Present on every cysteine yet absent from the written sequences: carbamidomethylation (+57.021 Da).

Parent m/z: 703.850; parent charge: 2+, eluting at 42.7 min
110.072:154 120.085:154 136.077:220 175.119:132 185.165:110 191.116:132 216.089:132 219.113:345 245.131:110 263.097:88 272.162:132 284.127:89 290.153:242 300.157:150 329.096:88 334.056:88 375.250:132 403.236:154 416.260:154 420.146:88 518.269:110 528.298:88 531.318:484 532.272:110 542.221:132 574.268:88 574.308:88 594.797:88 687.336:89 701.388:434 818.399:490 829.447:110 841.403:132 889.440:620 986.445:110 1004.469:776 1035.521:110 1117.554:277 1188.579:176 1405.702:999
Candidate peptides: {"FAALDAN[+0.9840]GDGVLSR": 0.85}
Share of listed intensity explained: 51%; Cleavages seen: 7 of 13; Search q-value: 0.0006; Stretches of unproven order: F1-A2, N7-D9, G10-S13
What each peak is: 175.119 is y1; 531.318 is y5; 818.399 is y8; 889.440 is y9; 1004.469 is y10; 1117.554 is y11; 1188.579 is y12; 594.797 is y12²⁺; 219.113 is b2; 290.153 is b3; 403.236 is b4; 518.269 is b5; 986.445 is y10-H2O; 191.116 is a2; 300.157 is internal ALD

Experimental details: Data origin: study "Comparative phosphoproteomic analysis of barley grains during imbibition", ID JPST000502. Experimental condition: organism: Hordeum vulgare; strain: Golden Promise; material: embryo; extract: phosphopeptide enrichment (HAMMOC, titania). The proteins underwent trypsin digestion. Tandem mass spectra were obtained on TripleTOF 5600.